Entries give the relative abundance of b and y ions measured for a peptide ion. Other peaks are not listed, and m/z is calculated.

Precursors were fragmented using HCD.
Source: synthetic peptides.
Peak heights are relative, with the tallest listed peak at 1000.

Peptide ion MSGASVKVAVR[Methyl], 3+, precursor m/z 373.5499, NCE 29
```text
- 189.13(500) "y1"
- 219.08(50) "b2"
- 288.20(80) "y2"
- 293.71(140) "y5²⁺"
- 343.24(50) "y6²⁺"
- 359.24(380) "y3"
- 386.76(240) "y7²⁺"
- 422.27(140) "y8²⁺"
- 450.78(350) "y9²⁺"
- 458.31(680) "y4"
- 494.30(1000) "y10²⁺"
- 586.40(780) "y5"
- 685.47(200) "y6"
- 772.50(240) "y7"
- 843.54(40) "y8"
```

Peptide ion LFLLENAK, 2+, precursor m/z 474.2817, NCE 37
```text
- 147.11(330) "y1"
- 218.15(350) "y2"
- 261.16(970) "b2"
- 332.19(870) "y3"
- 374.24(90) "b3"
- 461.24(650) "y4"
- 574.32(870) "y5"
- 687.40(1000) "y6"
- 834.47(290) "y7"
```

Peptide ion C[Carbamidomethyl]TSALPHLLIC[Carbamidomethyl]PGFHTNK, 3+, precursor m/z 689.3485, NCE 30
```text
- 147.11(179) "y1"
- 261.16(154) "y2"
- 262.09(359) "b2"
- 349.12(51) "b3"
- 362.20(77) "y3"
- 384.18(308) "b7²⁺"
- 400.71(77) "y7²⁺"
- 420.15(77) "b4"
- 440.72(308) "b8²⁺"
- 480.72(77) "y8²⁺"
- 497.26(77) "b9²⁺"
- 499.26(231) "y4"
- 533.24(51) "b5"
- 646.33(51) "y5"
- 703.35(154) "y6"
- 718.88(205) "y12²⁺"
- 767.40(795) "y13²⁺"
- 800.40(1000) "y7"
- 823.95(77) "y14²⁺"
- 880.43(51) "b8"
- 902.98(590) "y16²⁺"
- 953.50(231) "y17²⁺"
- 960.44(487) "y8"
- 993.52(154) "b9"
- 1073.52(410) "y9"
- 1106.60(77) "b10"
- 1186.60(410) "y10"
- 1299.69(231) "y11"
```